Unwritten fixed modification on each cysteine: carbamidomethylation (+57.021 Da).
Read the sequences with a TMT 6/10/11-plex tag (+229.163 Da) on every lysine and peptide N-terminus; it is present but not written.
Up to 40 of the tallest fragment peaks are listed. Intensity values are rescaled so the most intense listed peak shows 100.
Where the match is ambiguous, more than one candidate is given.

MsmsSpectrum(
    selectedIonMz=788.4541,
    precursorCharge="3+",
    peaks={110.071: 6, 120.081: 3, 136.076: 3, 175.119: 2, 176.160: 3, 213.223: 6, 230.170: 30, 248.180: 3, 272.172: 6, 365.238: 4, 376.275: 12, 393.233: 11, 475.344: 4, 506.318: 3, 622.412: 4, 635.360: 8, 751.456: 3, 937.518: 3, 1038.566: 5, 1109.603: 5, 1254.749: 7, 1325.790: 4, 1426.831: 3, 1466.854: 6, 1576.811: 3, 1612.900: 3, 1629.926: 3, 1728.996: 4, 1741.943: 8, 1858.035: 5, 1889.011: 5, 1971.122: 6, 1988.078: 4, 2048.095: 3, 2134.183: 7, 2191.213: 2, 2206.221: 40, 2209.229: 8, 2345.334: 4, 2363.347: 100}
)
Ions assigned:
376.275  y(1) +K
475.344  y(2) +V
622.412  y(3) +F
751.456  y(4) +E
937.518  y(6) +GE
1038.566  y(7) +T
1109.603  y(8) +A
1466.854  y(9) +K
1629.926  y(10) +Y
1728.996  y(11) +V
1858.035  y(12) +E
1971.122  y(13) +I
393.233  b(1) +Y
506.318  b(2) +I
635.360  b(3) +E
1254.749  b(6) +VYK
1325.790  b(7) +A
1426.831  b(8) +T
1612.900  b(10) +GE
1741.943  b(11) +E
1889.011  b(12) +F
1988.078  b(13) +V
365.238  a(1)
2363.347  p
120.081  immonium F
136.076  immonium Y
230.170  intact tag
Peptide matches:
* YIEVYKATGEEFVK [0.99]
PTMs: only the fixed ones
Elemental formula: C103[13C]12H178N19[15N]3O30
Bonds covered: 12 of 13
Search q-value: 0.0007
Neutral mass: 2362.340 Da
Residues whose order the peaks leave open: G9-E10

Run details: Organism(s): Homo sapiens. Recorded for this sample: material: esophageal biopsy; multiplexed: Barrett's esophagus, paired adjacent normal and non-Barrett's control biopsies. Digestion enzyme: trypsin. Analysis was carried out on Q Exactive HF-X. These are deconvoluted peaks, so an ion of higher charge, the precursor included, can appear at its 1+ m/z.